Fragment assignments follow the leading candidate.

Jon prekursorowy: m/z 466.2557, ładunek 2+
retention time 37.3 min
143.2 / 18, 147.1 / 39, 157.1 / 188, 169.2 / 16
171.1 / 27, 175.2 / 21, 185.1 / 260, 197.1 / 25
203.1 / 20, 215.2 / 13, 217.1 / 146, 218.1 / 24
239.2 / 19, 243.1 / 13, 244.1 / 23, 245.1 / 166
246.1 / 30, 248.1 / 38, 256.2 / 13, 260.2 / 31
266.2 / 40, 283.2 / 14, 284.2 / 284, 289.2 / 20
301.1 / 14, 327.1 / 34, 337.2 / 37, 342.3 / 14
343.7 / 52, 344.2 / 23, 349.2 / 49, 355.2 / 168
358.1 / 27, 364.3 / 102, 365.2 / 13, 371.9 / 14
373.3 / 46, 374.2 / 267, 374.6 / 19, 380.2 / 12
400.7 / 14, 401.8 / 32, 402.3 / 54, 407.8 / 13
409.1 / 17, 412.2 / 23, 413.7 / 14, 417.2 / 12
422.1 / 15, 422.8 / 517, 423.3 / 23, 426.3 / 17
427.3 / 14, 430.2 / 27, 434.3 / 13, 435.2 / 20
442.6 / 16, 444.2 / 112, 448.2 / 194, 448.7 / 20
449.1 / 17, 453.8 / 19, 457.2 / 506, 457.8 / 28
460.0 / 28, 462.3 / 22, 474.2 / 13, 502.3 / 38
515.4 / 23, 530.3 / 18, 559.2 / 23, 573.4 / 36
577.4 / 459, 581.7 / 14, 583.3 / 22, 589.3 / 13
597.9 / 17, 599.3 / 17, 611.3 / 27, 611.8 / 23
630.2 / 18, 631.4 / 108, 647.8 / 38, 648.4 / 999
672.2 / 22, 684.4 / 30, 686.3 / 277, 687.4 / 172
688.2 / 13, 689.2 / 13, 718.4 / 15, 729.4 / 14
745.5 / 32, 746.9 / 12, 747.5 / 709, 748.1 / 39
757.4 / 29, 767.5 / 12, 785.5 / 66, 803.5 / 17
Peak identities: {"y1": 147.1, "y2": 248.1, "y3": 349.2, "y4": 462.3, "y5": 577.4, "y5^2+": 289.2, "y6": 648.4, "y7": 747.5, "y7^2+": 374.2, "y8^2+": 422.8, "b2": 185.1, "b3": 284.2, "b4": 355.2, "b6": 583.3, "b7": 684.4, "b8": 785.5, "y4-H2O": 444.2, "y5-H2O": 559.2, "y6-NH3": 631.4, "b3-H2O": 266.2, "b4-H2O": 337.2, "a2": 157.1, "a8": 757.4, "prec-H2O^2+": 457.2}
Leading candidate: SPVADLTTK
Confidence in the match: confident, 99%
Explained intensity: 66%
Bonds covered: 8 of 8
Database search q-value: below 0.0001
Neutral mass: 930.497 Da

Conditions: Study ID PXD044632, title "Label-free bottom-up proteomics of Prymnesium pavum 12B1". Sample origin: Prymnesium parvum. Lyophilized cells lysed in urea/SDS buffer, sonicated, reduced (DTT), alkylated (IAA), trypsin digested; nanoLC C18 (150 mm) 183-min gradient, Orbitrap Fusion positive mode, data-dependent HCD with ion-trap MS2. Experimental condition: strain: 12B1; material: lyophilized cell pellet; extract: tryptic peptides (urea/SDS lysate). The peptides result from digestion with trypsin. Precursors were fragmented using CID; instrument: Orbitrap Fusion. Fragment tolerance: 0.5 m/z.